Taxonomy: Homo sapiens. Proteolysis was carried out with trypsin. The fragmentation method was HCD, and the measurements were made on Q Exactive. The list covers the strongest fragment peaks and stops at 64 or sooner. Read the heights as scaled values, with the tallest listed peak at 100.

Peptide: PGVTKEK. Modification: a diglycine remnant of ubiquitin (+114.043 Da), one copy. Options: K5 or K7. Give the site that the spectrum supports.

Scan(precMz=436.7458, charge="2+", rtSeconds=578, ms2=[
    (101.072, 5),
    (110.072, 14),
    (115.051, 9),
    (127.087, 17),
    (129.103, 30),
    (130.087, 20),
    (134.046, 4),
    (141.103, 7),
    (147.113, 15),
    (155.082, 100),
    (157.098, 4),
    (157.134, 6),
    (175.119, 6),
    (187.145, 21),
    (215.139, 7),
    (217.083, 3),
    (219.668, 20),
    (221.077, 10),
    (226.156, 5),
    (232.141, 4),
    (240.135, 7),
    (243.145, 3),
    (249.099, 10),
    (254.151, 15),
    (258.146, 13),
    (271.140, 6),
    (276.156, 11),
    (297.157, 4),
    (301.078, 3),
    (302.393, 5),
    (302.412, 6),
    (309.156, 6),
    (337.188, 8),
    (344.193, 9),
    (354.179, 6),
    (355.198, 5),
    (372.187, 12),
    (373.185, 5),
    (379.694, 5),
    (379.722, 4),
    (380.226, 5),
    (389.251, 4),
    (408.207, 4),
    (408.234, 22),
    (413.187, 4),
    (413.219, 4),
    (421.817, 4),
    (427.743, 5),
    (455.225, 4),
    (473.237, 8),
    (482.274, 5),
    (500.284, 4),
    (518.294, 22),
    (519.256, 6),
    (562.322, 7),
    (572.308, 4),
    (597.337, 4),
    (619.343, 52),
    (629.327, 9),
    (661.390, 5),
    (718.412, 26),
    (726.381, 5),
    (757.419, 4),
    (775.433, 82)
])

With the modification at K5, the peptide reads PGVTK(+114.04)EK. Fits K5, not K7: y1+ at 147.113, y2+ at 276.156 and b6+ at 726.381.

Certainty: almost certain
Fragment matches: 147.113: y1+, 276.156: y2+, 518.294: y3+, 619.343: y4+, 718.412: y5+, 775.433: y6+, 155.082: b2+, 254.151: b3+, 355.198: b4+, 597.337: b5+, 726.381: b6+, 129.103: y1-H2O+, 130.087: y1-NH3+, 258.146: y2-H2O+, 500.284: y3-H2O+, 757.419: y6-H2O+, 337.188: b4-H2O+, 127.087: a2+, 226.156: a3+, 427.743: parent-H2O++, 157.098: int. GV, 344.193: int. TK(+114.04), 354.179: int. K(+114.04)E-H2O, 372.187: int. K(+114.04)E, 455.225: int. TK(+114.04)E-H2O, 473.237: int. TK(+114.04)E, 572.308: int. VTK(+114.04)E